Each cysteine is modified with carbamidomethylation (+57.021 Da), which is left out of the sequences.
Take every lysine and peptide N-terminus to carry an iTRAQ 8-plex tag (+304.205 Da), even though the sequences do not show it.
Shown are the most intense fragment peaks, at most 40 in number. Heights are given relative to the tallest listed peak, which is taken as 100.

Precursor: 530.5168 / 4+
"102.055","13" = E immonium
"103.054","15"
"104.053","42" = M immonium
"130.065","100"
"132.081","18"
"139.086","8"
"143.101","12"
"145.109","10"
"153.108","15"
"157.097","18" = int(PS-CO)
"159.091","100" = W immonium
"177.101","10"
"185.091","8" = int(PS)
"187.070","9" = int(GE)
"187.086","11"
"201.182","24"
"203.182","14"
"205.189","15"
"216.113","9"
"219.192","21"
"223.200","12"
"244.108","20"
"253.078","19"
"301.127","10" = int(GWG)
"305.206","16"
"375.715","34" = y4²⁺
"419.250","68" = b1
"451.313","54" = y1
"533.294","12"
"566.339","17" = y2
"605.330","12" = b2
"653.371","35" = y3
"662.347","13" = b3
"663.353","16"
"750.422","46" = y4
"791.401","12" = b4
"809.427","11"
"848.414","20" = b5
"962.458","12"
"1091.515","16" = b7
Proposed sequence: NWGEGWGFMPSDK, 99%
Modified residues: only the fixed ones | Elemental formula: C83[13C]14H139N23[15N]2O26S | Precursor error: -3.5 ppm | Matched intensity: 57% | Order taken from the database: W6-G7, F8-M9

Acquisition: Protein digestion was performed with trypsin. Mass spectrometer: Q Exactive.